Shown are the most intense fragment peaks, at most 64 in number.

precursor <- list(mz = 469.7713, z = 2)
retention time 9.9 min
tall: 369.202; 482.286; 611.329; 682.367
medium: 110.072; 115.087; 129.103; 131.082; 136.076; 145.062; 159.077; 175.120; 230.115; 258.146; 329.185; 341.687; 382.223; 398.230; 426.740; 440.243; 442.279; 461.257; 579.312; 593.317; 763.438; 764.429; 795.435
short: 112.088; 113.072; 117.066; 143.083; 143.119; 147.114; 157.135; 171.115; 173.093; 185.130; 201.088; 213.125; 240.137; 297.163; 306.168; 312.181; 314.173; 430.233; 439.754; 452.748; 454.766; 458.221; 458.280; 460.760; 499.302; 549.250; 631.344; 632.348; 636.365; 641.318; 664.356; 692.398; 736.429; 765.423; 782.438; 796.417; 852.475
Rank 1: SAAIRHQR [0.95]
Mods: none
Chemical formula: C38H67N17O11
Precursor error: +7.9 ppm
Explained intensity: 22%
Backbone bonds with an ion: 5 of 7
Source protein: Creatinase/Aminopeptidase P/Spt16, N-terminal (DEACI_0686, A0A8S0XV61)
Protein positions: 126-133
Taxon: Acididesulfobacillus acetoxydans
Measured neutral mass: 937.528 Da
Cleavage: one end was not made by the enzyme
Residues the ladder does not order: S1-A2, I4-R5
Peak labels: 110.072 is Imm-H, 112.088 is Imm-R-NH3, 131.082 is a(2), 159.077 is b(2), 175.120 is y(1), 230.115 is b(3), 382.223 is y(6)-NH3²⁺, 440.243 is y(3), 460.760 is parent-H2O²⁺, 461.257 is parent-NH3²⁺, 499.302 is b(5), 579.312 is y(4)-NH3, 636.365 is b(6), 692.398 is y(5)-NH3, 736.429 is a(7), 763.438 is y(6)-NH3, 764.429 is b(7)

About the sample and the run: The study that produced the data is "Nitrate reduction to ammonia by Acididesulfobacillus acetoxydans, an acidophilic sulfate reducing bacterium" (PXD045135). Organism(s): Acididesulfobacillus acetoxydans. Experimental condition: strain: DSM 29876; material: cells; medium: anoxic basal medium with glycerol and yeast extract; time: mid-exponential phase; treatment: sulfate as electron acceptor (20 mM sulfate). The digestion used trypsin. MS instrument: Orbitrap Exploris 480 | fragmentation: HCD.